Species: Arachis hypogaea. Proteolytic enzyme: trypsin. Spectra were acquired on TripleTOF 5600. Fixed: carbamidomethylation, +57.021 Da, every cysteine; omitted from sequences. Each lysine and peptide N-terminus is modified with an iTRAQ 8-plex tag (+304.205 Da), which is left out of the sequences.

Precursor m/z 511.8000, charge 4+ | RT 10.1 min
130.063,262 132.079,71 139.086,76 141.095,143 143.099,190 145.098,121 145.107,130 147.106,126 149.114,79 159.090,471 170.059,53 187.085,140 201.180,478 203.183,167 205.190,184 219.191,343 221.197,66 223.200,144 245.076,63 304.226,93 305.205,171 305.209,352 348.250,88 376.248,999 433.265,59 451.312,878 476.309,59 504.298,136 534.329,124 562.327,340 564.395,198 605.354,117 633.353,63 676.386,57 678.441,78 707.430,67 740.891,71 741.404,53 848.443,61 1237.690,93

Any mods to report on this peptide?
None.

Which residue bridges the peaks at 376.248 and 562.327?
Taking the difference yields 186.079, in agreement with tryptophan (W), residue mass 186.079.

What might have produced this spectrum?
AWAGKDENIK
Match probability: 99%

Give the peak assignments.
m/z 159.090: W immonium
m/z 245.076: int. DE
m/z 305.209: tag ion
m/z 348.250: a1
m/z 376.248: b1
m/z 451.312: y1
m/z 534.329: a2
m/z 562.327: b2
m/z 564.395: y2
m/z 605.354: a3
m/z 633.353: b3
m/z 676.386: int. AGKD
m/z 678.441: y3
m/z 740.891: b8^2
m/z 1237.690: b6

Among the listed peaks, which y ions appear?
y1, y2 and y3.

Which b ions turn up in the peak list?
b1, b2, b3, b6 and b8.